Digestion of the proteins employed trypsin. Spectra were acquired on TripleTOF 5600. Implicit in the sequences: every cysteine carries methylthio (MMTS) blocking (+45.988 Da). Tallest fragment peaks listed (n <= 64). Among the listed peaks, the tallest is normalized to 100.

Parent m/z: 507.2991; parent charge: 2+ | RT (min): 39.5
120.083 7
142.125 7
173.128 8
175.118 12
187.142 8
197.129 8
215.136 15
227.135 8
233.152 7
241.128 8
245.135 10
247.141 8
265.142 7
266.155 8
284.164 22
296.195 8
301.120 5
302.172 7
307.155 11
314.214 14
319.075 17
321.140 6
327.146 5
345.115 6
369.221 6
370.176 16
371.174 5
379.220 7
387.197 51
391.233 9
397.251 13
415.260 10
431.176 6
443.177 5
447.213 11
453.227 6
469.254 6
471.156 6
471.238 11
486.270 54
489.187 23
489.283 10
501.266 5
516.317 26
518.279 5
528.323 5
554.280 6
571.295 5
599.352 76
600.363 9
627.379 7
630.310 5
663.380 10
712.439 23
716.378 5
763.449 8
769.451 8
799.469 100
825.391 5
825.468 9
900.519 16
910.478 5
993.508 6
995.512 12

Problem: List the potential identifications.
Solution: LTSLLVPDR - 99%

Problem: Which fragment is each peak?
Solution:
m/z 175.12: y(1)
m/z 387.20: y(3)
m/z 486.27: y(4)
m/z 599.35: y(5)
m/z 712.44: y(6)
m/z 799.47: y(7)
m/z 900.52: y(8)
m/z 215.14: b(2)
m/z 302.17: b(3)
m/z 415.26: b(4)
m/z 370.18: y(3)-NH3
m/z 391.23: y(7)-H2O(2+)
m/z 197.13: b(2)-H2O
m/z 284.16: b(3)-H2O
m/z 397.25: b(4)-H2O
m/z 187.14: a(2)

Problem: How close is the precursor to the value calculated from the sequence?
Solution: Calculation gives m/z 507.3031, hence an error of -7.9 ppm.

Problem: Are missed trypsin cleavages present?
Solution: No, none.